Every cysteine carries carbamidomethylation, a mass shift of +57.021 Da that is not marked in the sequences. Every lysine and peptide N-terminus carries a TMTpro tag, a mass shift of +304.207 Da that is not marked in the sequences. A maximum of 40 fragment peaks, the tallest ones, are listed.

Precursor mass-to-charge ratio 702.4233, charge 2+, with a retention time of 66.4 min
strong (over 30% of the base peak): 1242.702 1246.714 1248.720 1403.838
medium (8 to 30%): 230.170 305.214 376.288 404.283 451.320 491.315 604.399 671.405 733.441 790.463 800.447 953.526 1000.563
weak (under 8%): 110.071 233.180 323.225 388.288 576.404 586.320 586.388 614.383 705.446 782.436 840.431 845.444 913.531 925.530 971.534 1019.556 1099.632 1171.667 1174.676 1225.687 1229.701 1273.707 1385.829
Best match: AFESTLK, 45%; else ASVDYIK, 5%; else another sequence or form, 50%
Observed mass: 1402.832 Da
Assigned peaks for the first candidate: y1 451.320, b5 840.431, b6 953.526, a6 925.530, parent 1403.838, whole tag 305.214

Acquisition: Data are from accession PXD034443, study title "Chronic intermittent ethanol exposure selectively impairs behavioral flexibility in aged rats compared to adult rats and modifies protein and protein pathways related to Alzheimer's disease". Species of origin: Rattus norvegicus. Protease: trypsin. The data come from Q Exactive HF.